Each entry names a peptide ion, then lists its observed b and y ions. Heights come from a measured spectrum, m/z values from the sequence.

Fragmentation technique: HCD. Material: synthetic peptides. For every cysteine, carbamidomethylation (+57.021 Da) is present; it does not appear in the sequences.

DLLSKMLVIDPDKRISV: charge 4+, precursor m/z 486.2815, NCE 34
(118.086 100) (y1)
(205.118 30) (y2)
(229.118 330) (b2)
(301.703 60) (y5++)
(342.202 30) (b3)
(359.216 20) (y6++)
(407.743 1000) (y7++)
(429.234 30) (b4)
(450.765 10) (b8++)
(465.256 170) (y8++)
(474.303 30) (y4)
(505.297 100) (y13+++)
(521.798 220) (y9++)
(534.308 200) (y14+++)
(557.329 30) (b5)
(571.332 230) (y10++)
(572.003 420) (y15+++)
(602.398 140) (y5)
(627.874 220) (y11++)
(688.370 50) (b6)
(693.395 320) (y12++)
(717.425 60) (y6)
(757.442 90) (y13++)
(800.958 100) (y14++)
(801.454 140) (b7)
(814.478 200) (y7)
(900.522 50) (b8)
(929.505 70) (y8)
(1042.589 40) (y9)
(1141.658 10) (y10)

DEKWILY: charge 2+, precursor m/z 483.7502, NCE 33
(182.081 1000) (y1)
(245.077 70) (b2)
(295.165 210) (y2)
(373.172 160) (b3)
(559.251 270) (b4)
(672.335 460) (b5)
(722.424 50) (y5)
(785.419 100) (b6)

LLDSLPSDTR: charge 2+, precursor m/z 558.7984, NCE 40
(175.119 110) (y1)
(227.175 180) (b2)
(276.167 1000) (y2)
(288.143 30) (y5++)
(342.202 70) (b3)
(391.194 20) (y3)
(429.234 30) (b4)
(478.226 20) (y4)
(575.278 680) (y5)
(688.362 70) (y6)
(775.394 300) (y7)
(890.421 460) (y8)
(1003.505 70) (y9)

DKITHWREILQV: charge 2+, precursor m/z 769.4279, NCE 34
(118.086 88) (y1)
(244.129 1000) (b2)
(246.145 297) (y2)
(357.213 648) (b3)
(359.229 99) (y3)
(458.261 176) (b4)
(469.254 231) (b7++)
(533.775 428) (b8++)
(540.801 110) (y8++)
(590.317 549) (b9++)
(591.325 176) (y9++)
(595.320 253) (b5)
(646.859 472) (b10++)
(647.867 176) (y10++)
(710.888 396) (b11++)
(757.457 220) (y6)
(781.399 66) (b6)
(937.500 99) (b7)
(943.536 461) (y7)
(1066.543 99) (b8)
(1080.595 406) (y8)
(1179.627 110) (b9)
(1181.643 549) (y9)
(1292.711 77) (b10)
(1294.727 110) (y10)

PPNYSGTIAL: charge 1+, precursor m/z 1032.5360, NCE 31
(195.113 140) (b2)
(309.156 740) (b3)
(472.219 770) (b4)
(559.251 600) (b5)
(616.273 280) (b6)
(717.320 870) (b7)
(830.404 1000) (b8)
(901.441 730) (b9)
(935.483 220) (y9)